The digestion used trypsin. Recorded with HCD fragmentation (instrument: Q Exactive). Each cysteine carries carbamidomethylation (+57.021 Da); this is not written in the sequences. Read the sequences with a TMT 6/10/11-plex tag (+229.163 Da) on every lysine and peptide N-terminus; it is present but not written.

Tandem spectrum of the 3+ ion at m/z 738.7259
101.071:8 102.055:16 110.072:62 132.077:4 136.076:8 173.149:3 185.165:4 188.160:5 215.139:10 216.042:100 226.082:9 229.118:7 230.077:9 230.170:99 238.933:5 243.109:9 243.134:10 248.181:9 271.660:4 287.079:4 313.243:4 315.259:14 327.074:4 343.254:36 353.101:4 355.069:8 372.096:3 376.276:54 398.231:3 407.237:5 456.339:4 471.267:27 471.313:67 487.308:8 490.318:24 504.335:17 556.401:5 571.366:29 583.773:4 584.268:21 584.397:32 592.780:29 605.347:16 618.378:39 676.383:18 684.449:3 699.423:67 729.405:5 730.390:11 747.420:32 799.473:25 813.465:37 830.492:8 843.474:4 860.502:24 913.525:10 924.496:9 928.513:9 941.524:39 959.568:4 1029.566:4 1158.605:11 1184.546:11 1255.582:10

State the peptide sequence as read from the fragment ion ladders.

For precursor m/z 738.7259 and charge 3+: neutral mass 2213.156 Da.

The y ladder begins at 19.018 (water plus a proton) and is read from the C-terminus:
y1 376.276: +357.258 = K(+229.16)
y2 504.335: +128.059 = Q
y3 618.378: +114.043 = N
y4 747.420: +129.042 = E
y5 860.502: +113.082 = L/I
y6 959.568: +99.066 = V
Step from the last y ion to MH+: 1254.60 = residues not identified by this step

The b-ion series, read from the N-terminus, with a start of 1.007 (one proton):
b1 343.254: +342.247 = L/I with the terminal +229.16
b2 471.313: +128.059 = Q
b3 584.397: +113.084 = L/I
b4 699.423: +115.026 = D
b5 813.465: +114.042 = N
b6 941.524: +128.059 = Q
b7 1184.546: +243.022 = Y(+79.97)
b8 1255.582: +71.036 = A

The match is LQLDNQY[Phospho]AVLENQK (calculated mass 2213.150 Da). Telling L from I takes more than these masses.

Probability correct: 99%
What each peak is: 216.042 = Y(ph) immonium, 230.170 = tag ion, 471.313 = b2, 699.423 = b4, 376.276 = y1, 941.524 = b6, 618.378 = y3, 813.465 = b5, 343.254 = b1, 584.397 = b3, 747.420 = y4, 860.502 = y5, 504.335 = y2, 102.055 = E immonium, 315.259 = a1, 1184.546 = b7, 730.390 = y4-NH3, 913.525 = a6, 1255.582 = b8, 215.139 = internal-LE-CO, 243.134 = internal-LE, 243.109 = internal-NQ, 230.077 = internal-DN, 924.496 = b6-NH3, 487.308 = y2-NH3, 136.076 = Y immonium, 101.071 = Q immonium, 229.118 = internal-LD, 556.401 = a3, 729.405 = y4-H2O, 959.568 = y6, 843.474 = y5-NH3, 372.096 = internal-QY[Phospho]